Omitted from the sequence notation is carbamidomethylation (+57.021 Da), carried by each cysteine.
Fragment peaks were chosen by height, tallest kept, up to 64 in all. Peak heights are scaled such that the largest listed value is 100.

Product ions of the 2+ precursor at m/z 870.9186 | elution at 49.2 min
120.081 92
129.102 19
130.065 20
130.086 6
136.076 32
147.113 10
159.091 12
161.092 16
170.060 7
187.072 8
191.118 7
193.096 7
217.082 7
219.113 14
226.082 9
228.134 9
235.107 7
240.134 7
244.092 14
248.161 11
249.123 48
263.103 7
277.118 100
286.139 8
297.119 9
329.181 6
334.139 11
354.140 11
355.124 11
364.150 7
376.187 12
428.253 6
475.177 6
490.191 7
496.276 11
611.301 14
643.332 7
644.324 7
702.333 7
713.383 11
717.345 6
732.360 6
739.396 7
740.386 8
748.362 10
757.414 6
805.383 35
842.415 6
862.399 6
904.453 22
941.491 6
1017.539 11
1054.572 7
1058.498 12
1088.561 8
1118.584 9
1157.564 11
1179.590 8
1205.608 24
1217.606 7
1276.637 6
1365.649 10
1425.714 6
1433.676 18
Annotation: y2 +AA 161.092, y11 1179.590, y13 +GE 1365.649, b2 +FE 277.118, b3 +V 376.187, b7 732.360, b10 +EKV 1088.561, b11 +E 1217.606, b13 +TD 1433.676, b13++ 717.345, a2 249.123, p-NH3++ 862.399, int(GEG-H2O) 226.082, int(GEG) 244.092, int(EVG) 286.139, int(DFA) 334.139, int(TDF) 364.150, int(GIEK) 428.253, F immonium 120.081
Assignment: FEVGEGIEKVETDFAA
Match probability: 99%
PTMs: none | Elemental formula: C78H117N17O28 | Precursor error: -1.6 ppm | Backbone bonds with an ion: 8 of 15 | Peptide ends: one end was not made by the enzyme | Order not shown by the fragments: F1-E2, G4-E5, G6-I7, E8-V10, T12-D13

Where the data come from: The digest was prepared with trypsin. Method used for fragmentation: HCD.